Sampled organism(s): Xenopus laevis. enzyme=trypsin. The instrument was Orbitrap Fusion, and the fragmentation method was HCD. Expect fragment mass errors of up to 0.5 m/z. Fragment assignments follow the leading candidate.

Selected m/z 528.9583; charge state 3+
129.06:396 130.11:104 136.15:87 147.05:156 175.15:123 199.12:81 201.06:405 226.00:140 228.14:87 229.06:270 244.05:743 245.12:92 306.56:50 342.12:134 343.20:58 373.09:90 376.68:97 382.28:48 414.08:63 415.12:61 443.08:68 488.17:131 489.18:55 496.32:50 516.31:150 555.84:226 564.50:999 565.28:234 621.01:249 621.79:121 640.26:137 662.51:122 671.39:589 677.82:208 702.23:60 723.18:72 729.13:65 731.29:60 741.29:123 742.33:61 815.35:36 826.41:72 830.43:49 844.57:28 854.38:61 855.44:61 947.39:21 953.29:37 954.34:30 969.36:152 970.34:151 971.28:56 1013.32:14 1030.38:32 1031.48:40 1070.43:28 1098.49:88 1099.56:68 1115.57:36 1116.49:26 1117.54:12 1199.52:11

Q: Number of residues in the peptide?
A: Residue count: 14.

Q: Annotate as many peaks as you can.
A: 147.05 -> y1 +K | 244.05 -> y2 +P | 731.29 -> y6 | 414.08 -> b4 | 640.26 -> b6 +LL | 741.29 -> b7 +T | 854.38 -> b8 +L | 969.36 -> b9 +D | 1098.49 -> b10 +E | 671.39 -> b12(2+) +KD | 129.06 -> y1-18 | 226.00 -> y2-18 | 342.12 -> y3-17 | 662.51 -> b12-18(2+) | 742.33 -> b7 iso1 | 1099.56 -> b10 iso1

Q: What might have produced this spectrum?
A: AARDLLTLDEKDPK
Conf.: confident
Alternative assignments: n/a